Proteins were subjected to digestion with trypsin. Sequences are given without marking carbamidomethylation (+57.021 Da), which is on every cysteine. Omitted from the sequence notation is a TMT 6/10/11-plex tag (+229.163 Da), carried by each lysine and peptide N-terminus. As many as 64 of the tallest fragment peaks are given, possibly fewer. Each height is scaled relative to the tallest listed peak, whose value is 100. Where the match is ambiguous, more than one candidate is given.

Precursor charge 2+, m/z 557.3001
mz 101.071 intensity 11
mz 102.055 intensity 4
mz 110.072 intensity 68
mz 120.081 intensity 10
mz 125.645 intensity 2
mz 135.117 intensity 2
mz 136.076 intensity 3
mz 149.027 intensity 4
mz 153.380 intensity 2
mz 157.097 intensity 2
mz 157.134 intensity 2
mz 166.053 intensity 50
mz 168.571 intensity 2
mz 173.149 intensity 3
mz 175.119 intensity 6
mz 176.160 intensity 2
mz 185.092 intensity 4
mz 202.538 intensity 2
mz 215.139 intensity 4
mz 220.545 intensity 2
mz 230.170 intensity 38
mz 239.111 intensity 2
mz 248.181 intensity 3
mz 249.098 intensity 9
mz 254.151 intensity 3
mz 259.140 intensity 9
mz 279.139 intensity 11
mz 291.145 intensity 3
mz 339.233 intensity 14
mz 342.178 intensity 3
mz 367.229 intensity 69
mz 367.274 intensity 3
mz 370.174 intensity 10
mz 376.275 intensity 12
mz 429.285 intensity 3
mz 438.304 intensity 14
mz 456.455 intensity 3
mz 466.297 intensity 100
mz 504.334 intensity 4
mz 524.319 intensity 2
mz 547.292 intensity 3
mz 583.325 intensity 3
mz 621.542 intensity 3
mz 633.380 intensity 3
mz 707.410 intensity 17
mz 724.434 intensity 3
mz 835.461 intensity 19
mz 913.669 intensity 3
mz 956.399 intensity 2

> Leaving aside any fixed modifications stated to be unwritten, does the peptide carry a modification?
Yes. On the peptide: oxidation on M8.

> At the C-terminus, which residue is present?
Methionine [M].

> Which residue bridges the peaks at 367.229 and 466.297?
Subtraction gives 99.068, which matches the residue mass of valine (V) (99.068).

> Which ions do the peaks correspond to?
- 166.053: y_1
- 279.139: y_2
- 367.229: b_1
- 466.297: b_2
- 707.410: b_5
- 835.461: b_6
- 102.055: y_1-CH4SO
- 215.139: y_2-CH4SO
- 339.233: a_1
- 438.304: a_2
- 157.097: int PS-CO
- 185.092: int PS
- 370.174: int PSGQ
- 101.071: imm. Q
- 110.072: imm. H
- 230.170: cleaved tag

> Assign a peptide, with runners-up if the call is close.
HVPSGQIM(ox)
Confidence: near certain
Competing matches: none

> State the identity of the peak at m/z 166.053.
m/z 166.053 is assigned as y_1, that is, the last residue (M), charge 1+.